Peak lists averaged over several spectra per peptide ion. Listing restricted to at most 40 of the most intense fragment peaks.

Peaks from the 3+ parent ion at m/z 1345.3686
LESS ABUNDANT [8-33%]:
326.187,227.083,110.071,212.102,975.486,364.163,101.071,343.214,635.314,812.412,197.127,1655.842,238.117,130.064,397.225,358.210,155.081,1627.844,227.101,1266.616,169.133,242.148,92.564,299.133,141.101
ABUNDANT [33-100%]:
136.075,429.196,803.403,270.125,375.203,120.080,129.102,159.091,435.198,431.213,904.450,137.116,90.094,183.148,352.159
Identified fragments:
- 364.163: y(3)
- 435.198: y(4)
- 635.314: y(6)
- 803.403: y(8)
- 904.450: y(9)
- 975.486: y(10)
- 129.102: y(1)-H2O
- 1266.616: b(12)-NH3
- 1655.842: b(15)-NH3
- 212.102: int(PGG)
- 242.148: int(IAG)
- 299.133: int(PGGS)
- 358.210: int(PLF)
- 101.071: Imm-Q
- 120.080: Imm-F
- 136.075: Imm-Y
Sequences that fit:
  C(cam)QQVTRPVASVGLYIPGGSAPLFSTVLM(ox)LATPASIAGC(cam)K 0.60

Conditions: The sample was taken from Escherichia coli. For these spectra the fragmentation method was HCD.